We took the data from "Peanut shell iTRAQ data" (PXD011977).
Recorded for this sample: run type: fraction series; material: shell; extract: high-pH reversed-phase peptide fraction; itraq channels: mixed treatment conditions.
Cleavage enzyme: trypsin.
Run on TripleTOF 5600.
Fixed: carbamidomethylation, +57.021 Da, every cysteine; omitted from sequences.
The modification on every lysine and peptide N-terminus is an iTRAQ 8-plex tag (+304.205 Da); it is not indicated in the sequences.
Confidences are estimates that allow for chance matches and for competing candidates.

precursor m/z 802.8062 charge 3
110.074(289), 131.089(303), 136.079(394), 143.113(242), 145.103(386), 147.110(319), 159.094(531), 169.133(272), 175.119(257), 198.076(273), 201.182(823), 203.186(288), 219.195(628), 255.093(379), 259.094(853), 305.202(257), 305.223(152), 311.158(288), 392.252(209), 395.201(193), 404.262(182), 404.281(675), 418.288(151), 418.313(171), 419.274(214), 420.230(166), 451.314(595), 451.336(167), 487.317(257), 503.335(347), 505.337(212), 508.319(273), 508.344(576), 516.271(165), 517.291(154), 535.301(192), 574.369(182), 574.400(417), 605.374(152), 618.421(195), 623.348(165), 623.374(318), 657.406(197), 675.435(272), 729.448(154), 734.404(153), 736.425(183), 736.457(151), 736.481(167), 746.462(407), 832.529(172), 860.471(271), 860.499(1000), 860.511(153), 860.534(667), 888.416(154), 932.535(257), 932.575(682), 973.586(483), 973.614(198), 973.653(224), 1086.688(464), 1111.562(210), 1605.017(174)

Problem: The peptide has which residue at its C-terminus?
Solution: Lysine, symbol K.

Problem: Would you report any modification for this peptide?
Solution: No, none to report.

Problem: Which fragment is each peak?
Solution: b1 404.281, y1 451.314, y2 508.344, y3 623.374, b4 675.435, y4 736.457, b5 746.462, b6 860.511, y6 932.575, b7 973.586, b8 1086.688

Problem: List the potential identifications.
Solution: VVATANILESATPVIDGK
Reliability: 99%

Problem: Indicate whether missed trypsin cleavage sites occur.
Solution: The peptide contains none.

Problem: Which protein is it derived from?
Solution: 23 kDa subunit of oxygen evolving system of photosystem II (Ahy_A07g031437, A0A445C3V2), residues 180 to 197.

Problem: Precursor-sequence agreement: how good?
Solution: Taking 802.8070 as the calculated m/z, the error equals -1.0 ppm.